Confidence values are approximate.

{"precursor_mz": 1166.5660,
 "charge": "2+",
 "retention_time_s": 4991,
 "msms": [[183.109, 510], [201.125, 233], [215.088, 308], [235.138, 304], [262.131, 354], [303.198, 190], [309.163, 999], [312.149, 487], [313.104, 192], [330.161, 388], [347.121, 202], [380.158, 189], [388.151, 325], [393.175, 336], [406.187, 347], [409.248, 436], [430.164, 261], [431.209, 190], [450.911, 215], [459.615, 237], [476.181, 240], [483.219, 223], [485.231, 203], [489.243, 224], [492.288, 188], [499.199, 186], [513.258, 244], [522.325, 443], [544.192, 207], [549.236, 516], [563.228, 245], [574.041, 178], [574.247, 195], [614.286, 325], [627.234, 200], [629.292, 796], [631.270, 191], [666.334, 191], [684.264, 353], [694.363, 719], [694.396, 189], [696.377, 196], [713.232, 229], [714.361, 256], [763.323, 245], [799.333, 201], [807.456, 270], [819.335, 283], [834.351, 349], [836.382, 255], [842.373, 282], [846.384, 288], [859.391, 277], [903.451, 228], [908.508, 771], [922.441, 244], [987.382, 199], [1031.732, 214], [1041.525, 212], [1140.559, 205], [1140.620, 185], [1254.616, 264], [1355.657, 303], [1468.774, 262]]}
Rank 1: VTEFNGDTITNTMTLGDIVYK
Assignment confidence: high
Alternatives: none
PTMs: none; Elemental formula: C102H162N24O36S; Mass error: -5.6 ppm; Share of listed intensity explained: 28%; Bonds covered: 11 of 20; From protein: Fatty acid-binding protein, liver (Fabp1, P02692); Position in protein: 101-121; Termini: one end was not made by the enzyme; Residues the ladder does not order: V1-T2, F4-D7, I9-T10, T12-M13, G16-D17, V19-K21
Marked peaks: 183.109: b2-H2O | 201.125: b2 | 330.161: b3 | 409.248: y3 | 431.209: internal DTIT | 522.325: y4 | 574.247: b5-NH3 | 631.270: b6-NH3 | 694.363: y6 | 763.323: b7 | 807.456: y7 | 908.508: y8 | 1140.620: y10 | 1254.616: y11 | 1468.774: y13

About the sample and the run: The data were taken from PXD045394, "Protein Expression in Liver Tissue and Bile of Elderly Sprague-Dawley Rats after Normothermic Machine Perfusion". The sample was taken from Rattus norvegicus. The protease here was trypsin. Analysis was carried out on impact II.